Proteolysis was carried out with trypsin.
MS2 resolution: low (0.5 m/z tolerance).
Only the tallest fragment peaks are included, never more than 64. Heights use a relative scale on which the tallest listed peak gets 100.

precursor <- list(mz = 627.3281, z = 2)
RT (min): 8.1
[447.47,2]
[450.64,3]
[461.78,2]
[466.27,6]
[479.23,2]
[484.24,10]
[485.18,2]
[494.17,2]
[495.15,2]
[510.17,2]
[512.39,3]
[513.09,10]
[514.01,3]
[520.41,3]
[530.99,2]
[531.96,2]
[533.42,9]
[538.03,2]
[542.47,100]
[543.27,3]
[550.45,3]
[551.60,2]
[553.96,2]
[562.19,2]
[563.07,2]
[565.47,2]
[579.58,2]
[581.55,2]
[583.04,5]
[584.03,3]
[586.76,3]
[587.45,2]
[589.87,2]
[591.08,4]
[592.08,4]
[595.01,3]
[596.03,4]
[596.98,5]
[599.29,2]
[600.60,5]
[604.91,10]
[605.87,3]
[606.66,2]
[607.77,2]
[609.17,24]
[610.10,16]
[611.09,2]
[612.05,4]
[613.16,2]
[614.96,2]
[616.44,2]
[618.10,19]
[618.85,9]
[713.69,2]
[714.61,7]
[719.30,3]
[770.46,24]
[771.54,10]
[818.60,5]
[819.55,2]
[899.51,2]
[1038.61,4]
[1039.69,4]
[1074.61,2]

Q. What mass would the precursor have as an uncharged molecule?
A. Multiplying (m/z − 1.00728) by 2 gives a neutral mass of 1252.642 Da.

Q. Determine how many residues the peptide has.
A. It has 12 residues.

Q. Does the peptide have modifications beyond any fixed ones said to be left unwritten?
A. No, there is none to report.

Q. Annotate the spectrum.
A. 466.27 -> b5-18, 484.24 -> b5, 485.18 -> b5 isotope, 533.42 -> y10-18^2+, 542.47 -> y10^2+, 616.44 -> y5, 618.10 -> p-18^2+, 770.46 -> y7, 771.54 -> y7 isotope, 899.51 -> y8

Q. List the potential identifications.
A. GLPSEPGQLAER
Estimated confidence: 98%